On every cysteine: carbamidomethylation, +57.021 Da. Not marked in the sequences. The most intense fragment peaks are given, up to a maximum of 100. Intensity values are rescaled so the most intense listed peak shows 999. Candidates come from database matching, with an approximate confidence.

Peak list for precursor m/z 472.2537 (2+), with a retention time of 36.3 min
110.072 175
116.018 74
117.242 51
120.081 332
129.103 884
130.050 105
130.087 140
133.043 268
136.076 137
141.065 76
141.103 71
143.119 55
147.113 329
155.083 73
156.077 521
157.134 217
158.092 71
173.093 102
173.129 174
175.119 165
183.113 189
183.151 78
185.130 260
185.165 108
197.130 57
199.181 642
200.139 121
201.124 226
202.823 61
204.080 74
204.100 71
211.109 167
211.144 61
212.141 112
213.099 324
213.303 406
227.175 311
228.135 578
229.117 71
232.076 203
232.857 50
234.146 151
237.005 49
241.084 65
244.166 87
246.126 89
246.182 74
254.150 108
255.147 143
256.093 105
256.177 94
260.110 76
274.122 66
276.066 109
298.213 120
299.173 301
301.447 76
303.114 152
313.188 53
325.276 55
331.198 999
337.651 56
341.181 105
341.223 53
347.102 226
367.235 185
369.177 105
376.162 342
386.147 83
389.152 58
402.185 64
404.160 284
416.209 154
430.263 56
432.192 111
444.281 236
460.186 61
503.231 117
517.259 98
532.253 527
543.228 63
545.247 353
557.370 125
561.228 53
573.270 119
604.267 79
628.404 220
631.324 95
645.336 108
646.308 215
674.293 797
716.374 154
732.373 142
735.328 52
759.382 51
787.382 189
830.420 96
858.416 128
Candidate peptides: {"LNALGVYGH": 0.99}
Mods: none
Molecular formula: C43H66N12O12
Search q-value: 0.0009
Protein: Apolipoprotein A-II (apoa2, B3DFP9)
Residues: 104-112
Taxon: Danio rerio
Measured neutral mass: 942.493 Da
Termini: one end was not made by the enzyme
Assignments: 228.135 is b2, 532.253 is y5, 156.077 is y1, 376.162 is y3, 213.099 is y2, 299.173 is b3, 110.072 is imm(H), 211.109 is b2-NH3, 716.374 is y7, 136.076 is imm(Y), 200.139 is a2, 645.336 is y6, 830.420 is y8

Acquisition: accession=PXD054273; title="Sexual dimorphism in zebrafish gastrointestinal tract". Source organism: Danio rerio. For digestion, trypsin was used. Acquisition details: instrument Q Exactive HF, fragmentation HCD.